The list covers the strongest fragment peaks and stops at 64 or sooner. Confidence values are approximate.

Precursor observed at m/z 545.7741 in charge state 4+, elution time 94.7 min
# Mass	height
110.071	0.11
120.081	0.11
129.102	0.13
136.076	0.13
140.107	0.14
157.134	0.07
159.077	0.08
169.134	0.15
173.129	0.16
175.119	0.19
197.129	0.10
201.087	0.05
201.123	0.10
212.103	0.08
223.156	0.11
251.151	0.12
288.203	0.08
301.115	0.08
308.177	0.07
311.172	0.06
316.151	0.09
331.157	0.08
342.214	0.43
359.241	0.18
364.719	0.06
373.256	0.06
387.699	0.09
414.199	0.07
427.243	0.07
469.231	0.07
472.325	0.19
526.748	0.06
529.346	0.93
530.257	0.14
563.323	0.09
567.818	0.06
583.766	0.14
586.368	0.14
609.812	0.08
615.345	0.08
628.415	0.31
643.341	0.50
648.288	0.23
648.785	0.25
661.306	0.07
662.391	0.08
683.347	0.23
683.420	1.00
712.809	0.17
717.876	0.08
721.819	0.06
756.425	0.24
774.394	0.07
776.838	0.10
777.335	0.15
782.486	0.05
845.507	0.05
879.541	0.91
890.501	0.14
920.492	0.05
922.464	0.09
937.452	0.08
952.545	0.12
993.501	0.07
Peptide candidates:
1) HIDSAHLYN(deam)NEEQVGLAIR, fair, 70%
2) HIDSAHLYNN(deam)EEQVGLAIR, speculative, 25%
The doubt is over which residue is modified.
Neutral mass: 2179.067 Da
Assigned peaks for the leading candidate:
mz,ion
110.07,imm(H)
136.08,imm(Y)
175.12,y1
223.16,a2
251.15,b2
288.20,y2
316.15,internal IDS
331.16,b6 2+
342.21,y3-NH3
359.24,y3
387.70,b7 2+
414.20,internal EQVG
469.23,b8 2+
472.33,y4
526.75,b9 2+
529.35,y5
583.77,b10 2+
628.42,y6
648.29,b11 2+
648.79,b11 2+ isotope
661.31,b6
712.81,b12 2+
774.39,b7
776.84,b13 2+
777.34,b13 2+ isotope
937.45,b8

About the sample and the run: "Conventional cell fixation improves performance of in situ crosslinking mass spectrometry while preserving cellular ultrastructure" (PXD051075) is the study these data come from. The study covers Escherichia coli and Homo sapiens. Recorded for this sample: strain: A549; material: cells; treatment: no fixation; dose: 1 mM labeling reagent; time: 30 min labeling; medium: Ham's F-12K with 10% FBS. Proteolytic enzyme: trypsin. Fragmentation by HCD; spectra measured on Orbitrap Eclipse.